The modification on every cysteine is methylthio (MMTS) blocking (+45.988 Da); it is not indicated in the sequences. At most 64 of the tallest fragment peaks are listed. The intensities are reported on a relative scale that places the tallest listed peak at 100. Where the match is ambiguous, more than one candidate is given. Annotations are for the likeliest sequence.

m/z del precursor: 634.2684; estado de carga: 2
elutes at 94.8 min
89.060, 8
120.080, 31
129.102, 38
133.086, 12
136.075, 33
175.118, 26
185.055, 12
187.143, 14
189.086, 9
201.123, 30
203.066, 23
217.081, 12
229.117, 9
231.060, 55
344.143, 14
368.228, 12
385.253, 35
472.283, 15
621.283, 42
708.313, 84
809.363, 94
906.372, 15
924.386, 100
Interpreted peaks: 175.118 = y1; 189.086 = int(TS); 201.123 = int(DL-CO); 203.066 = a2; 217.081 = int(DT); 229.117 = int(DL); 231.060 = b2; 344.143 = b3; 368.228 = y3-NH3; 385.253 = y3; 472.283 = y4; 621.283 = y5; 708.313 = y6; 809.363 = y7; 906.372 = y8-H2O; 924.386 = y8
Match: DDLDTSCSPIR [0.99]
Modifications: only the fixed ones
Elemental formula: C49H82N14O21S2
Share of listed intensity explained: 79%
Cleavages seen: 8 of 10
Species: Saccharomyces cerevisiae
Neutral mass: 1266.522 Da
Order taken from the database: P9-I10

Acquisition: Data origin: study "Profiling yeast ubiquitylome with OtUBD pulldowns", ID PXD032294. The sample was obtained from Saccharomyces cerevisiae. Recorded for this sample: material: whole cell lysate, affinity pulldown eluate; medium: YPD; time: mid-exponential phase. Proteolysis was carried out with trypsin. The peptides were measured on Q Exactive.